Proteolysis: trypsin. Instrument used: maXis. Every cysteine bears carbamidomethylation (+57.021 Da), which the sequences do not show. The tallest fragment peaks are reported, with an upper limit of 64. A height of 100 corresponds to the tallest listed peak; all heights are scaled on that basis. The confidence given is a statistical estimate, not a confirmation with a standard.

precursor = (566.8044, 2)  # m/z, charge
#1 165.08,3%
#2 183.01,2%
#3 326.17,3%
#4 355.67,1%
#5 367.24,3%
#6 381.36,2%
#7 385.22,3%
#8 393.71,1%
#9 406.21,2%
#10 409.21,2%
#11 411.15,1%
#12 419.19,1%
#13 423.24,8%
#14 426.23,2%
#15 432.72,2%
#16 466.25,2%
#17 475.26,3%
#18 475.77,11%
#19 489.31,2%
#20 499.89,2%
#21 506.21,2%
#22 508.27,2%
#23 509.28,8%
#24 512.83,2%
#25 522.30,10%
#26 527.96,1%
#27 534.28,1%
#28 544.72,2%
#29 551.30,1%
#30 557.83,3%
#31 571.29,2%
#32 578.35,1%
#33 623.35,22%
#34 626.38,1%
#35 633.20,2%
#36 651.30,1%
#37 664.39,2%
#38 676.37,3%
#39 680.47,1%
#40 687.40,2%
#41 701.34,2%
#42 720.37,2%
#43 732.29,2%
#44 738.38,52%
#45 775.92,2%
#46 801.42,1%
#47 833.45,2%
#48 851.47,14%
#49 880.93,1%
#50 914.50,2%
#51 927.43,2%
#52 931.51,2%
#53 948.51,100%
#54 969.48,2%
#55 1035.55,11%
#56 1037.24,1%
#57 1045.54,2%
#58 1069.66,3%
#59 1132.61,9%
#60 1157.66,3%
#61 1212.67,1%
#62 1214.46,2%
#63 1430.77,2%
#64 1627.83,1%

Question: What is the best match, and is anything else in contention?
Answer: PSPIDTVFTR
Probability correct: 99%

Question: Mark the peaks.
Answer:
423.24	y3 +FTR
522.30	y4 +V
623.35	y5 +T
738.38	y6 +D
851.47	y7 +I
426.23	y7 2+
948.51	y8 +P
1035.55	y9 +S
406.21	y3-NH3
720.37	y6-H2O
833.45	y7-H2O
931.51	y8-NH3
466.25	y8-NH3 2+
509.28	y9-H2O 2+
1132.61	p
326.17	PID internal

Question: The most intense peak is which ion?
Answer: m/z 948.51 = y8; the last 8 residues (PIDTVFTR), charge 1+.

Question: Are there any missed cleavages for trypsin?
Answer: Zero missed sites.

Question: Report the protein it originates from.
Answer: Proteoglycan 4 (PRG4, Q92954), residues 1192 to 1201.

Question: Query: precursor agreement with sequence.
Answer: The calculated value is m/z 566.8035, and the resulting error is +1.6 ppm.